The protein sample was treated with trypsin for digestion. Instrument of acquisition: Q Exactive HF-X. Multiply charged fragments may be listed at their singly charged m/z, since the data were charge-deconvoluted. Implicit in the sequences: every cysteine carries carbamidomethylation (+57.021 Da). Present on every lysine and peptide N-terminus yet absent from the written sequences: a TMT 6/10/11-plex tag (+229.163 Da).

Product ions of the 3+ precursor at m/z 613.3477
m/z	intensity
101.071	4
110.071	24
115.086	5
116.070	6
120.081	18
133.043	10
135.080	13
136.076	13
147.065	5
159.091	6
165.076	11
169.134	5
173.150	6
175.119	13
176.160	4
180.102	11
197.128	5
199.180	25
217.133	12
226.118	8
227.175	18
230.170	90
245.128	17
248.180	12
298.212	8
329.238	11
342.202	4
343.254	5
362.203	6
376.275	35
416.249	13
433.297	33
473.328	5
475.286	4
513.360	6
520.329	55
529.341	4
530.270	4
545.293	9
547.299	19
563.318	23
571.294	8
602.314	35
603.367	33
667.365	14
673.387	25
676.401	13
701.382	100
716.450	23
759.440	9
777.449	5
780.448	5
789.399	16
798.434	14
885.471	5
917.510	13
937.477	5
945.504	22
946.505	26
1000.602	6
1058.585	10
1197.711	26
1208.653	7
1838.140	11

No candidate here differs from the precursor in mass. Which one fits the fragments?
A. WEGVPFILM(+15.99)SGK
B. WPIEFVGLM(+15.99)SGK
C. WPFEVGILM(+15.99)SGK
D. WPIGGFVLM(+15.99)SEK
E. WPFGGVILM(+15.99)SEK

Candidate A: WEGVPFILM(+15.99)SGK. Matched b and y ions: 12 for A, 7 for B, 9 for C, 2 for D and 2 for E.

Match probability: 99%
Assigned peaks: 120.08 [imm(F)]; 159.09 [imm(W)]; 230.17 [whole tag]; 376.28 [y1]; 416.25 [b1]; 433.30 [y2]; 520.33 [y3]; 545.29 [b2]; 602.31 [b3]; 603.37 [y4-CH4SO]; 667.37 [y4]; 673.39 [a4]; 701.38 [b4]; 716.45 [y5-CH4SO]; 780.45 [y5]; 798.43 [b5]; 917.51 [a6]; 945.50 [b6]; 946.51 [b6 M+1]; 1058.59 [b7]